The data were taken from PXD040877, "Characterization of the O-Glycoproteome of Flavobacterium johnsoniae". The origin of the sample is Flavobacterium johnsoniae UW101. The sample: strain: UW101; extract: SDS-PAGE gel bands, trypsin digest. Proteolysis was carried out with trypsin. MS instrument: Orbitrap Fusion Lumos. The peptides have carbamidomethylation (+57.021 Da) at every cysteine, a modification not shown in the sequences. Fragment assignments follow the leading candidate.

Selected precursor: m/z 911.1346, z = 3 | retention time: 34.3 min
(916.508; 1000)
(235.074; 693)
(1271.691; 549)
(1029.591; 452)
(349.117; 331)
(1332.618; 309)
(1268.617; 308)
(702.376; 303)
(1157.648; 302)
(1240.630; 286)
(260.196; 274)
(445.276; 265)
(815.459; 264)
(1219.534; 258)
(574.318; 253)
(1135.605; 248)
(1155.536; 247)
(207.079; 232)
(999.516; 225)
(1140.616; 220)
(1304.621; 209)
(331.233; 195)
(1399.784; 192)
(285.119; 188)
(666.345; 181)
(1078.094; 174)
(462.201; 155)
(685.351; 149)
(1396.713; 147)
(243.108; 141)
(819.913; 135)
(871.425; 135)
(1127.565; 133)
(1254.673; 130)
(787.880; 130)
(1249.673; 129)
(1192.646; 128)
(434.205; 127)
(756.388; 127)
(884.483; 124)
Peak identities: 260.196: y2 +LK | 331.233: y3 +A | 445.276: y4 +N | 574.318: y5 +E | 702.376: y6 +Q | 815.459: y7 +L | 916.508: y8 +T | 1029.591: y9 +I | 1157.648: y10 +Q | 1271.691: y11 +N | 1399.784: y12 +K | 1078.094: y18++ | 1135.605: y19++ +D | 235.074: b2 +M(ox)S | 349.117: b3 +N | 462.201: b4 +I | 1219.534: b10 | 1332.618: b11 +I | 787.880: b13++ +KN | 685.351: y6-NH3 | 1140.616: y10-NH3 | 1254.673: y11-NH3 | 285.119: b3-CH4SO | 1155.536: b10-CH4SO | 1268.617: b11-CH4SO | 1396.713: b12-CH4SO | 207.079: a2 | 434.205: a4 | 1304.621: a11 | 243.108: internal NQ
Proposed peptide: M(ox)SNIDTERQQIKNQITLQENALK
Probability correct: 0.99
Other candidates: none found
Chemical formula: C113H195N35O41S
Error: -5.5 ppm
Share of listed intensity explained: 84%
Cleavages seen: 16 of 22
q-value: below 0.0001
Neutral mass: 2730.382 Da
Residues the ladder does not order: M1-S2, T6-Q10, L22-K23